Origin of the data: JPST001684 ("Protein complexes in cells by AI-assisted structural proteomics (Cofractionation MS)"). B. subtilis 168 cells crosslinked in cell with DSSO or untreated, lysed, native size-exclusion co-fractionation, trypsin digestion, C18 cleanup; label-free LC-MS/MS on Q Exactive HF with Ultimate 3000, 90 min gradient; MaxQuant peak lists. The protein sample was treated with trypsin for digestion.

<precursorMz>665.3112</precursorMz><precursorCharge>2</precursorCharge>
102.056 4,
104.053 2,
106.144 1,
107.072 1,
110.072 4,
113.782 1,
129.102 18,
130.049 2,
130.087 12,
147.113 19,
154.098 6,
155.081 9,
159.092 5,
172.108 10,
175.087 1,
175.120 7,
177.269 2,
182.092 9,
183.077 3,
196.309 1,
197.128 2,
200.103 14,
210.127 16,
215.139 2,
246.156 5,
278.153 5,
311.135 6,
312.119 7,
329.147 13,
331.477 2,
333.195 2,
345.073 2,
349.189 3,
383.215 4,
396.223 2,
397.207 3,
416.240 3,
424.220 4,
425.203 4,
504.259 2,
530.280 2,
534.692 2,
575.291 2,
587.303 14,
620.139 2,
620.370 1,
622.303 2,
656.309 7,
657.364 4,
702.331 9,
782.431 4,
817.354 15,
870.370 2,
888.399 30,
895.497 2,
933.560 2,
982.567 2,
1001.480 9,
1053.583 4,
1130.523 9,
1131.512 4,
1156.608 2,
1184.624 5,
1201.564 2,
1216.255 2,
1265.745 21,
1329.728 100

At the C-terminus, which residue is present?
That is arginine (R).

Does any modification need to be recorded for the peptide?
No.

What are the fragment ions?
175.12 = y1+ +R, 246.16 = y2+ +A, 383.22 = y3+ +H, 530.28 = y4+ +F, 587.30 = y5+ +G, 702.33 = y6+ +D, 817.35 = y7+ +D, 888.40 = y8+ +A, 1001.48 = y9+ +I, 1130.52 = y10+ +E, 1201.56 = y11+ +A, 200.10 = b2+ +QA, 329.15 = b3+ +E, 870.37 = y8-H2O+, 182.09 = b2-H2O+, 183.08 = b2-NH3+, 311.14 = b3-H2O+, 312.12 = b3-NH3+, 424.22 = b4-H2O+, 425.20 = b4-NH3+, 172.11 = a2+, 656.31 = precursor-H2O++, 102.06 = immonium E, 110.07 = immonium H

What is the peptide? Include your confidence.
QAEIADDGFHAR, very high, 99%

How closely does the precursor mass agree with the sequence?
Taking 665.3127 as the calculated m/z, the error equals -2.3 ppm.